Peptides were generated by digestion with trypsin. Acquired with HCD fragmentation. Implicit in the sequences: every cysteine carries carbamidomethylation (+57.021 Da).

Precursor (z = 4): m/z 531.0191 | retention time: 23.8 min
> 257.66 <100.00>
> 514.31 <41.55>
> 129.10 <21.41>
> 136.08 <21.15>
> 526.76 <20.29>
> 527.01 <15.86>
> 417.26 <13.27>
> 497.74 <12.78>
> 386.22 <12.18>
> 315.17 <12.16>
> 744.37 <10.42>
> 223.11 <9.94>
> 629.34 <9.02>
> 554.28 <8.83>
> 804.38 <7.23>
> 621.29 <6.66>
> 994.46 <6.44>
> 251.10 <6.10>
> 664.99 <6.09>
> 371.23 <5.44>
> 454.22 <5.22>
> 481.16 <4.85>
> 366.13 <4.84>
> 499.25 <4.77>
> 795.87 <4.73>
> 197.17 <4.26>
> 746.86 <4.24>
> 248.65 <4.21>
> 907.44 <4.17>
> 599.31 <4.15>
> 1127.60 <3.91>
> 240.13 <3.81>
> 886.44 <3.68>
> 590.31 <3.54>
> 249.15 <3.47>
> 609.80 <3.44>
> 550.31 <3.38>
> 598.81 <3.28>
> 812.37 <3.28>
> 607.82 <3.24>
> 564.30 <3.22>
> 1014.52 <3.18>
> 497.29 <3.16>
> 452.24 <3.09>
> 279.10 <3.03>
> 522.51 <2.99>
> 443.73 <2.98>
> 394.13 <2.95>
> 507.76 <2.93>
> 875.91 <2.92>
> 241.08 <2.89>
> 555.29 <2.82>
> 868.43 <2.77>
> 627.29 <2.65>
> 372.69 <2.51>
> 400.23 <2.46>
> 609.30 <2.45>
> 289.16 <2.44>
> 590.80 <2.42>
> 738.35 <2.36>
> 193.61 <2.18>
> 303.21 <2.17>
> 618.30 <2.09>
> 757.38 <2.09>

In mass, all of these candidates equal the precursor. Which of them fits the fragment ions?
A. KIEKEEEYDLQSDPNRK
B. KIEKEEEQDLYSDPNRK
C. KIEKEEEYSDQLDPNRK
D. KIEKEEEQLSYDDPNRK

Which one? D, KIEKEEEQLSYDDPNRK.

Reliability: 99%
Peak assignments: 303.21 = y2, 417.26 = y3, 514.31 = y4, 257.66 = y4(2+), 629.34 = y5, 315.17 = y5(2+), 744.37 = y6, 372.69 = y6(2+), 907.44 = y7, 454.22 = y7(2+), 994.46 = y8, 497.74 = y8(2+), 554.28 = y9(2+), 618.30 = y10(2+), 875.91 = y14(2+), 627.29 = y15(3+), 664.99 = y16(3+), 371.23 = b3, 443.73 = b7(2+), 1014.52 = b8, 507.76 = b8(2+), 1127.60 = b9, 564.30 = b9(2+), 607.82 = b10(2+), 746.86 = b12(2+), 804.38 = b13(2+), 129.10 = y1-H2O, 400.23 = y3-NH3, 497.29 = y4-NH3, 249.15 = y4-NH3(2+), 609.30 = y10-H2O(2+), 609.80 = y10-NH3(2+), 868.43 = b7-H2O, 499.25 = b8-NH3(2+), 555.29 = b9-H2O(2+), 598.81 = b10-H2O(2+), 599.31 = b10-NH3(2+), 738.35 = b12-NH3(2+), 795.87 = b13-NH3(2+), 526.76 = precursor-NH3(4+), 223.11 = SY-CO internal, 251.10 = SY internal, 279.10 = YD internal, 366.13 = SYD internal, 394.13 = YDD internal, 481.16 = SYDD internal, 136.08 = imm(Y), 527.01 = precursor-NH3(4+) 13C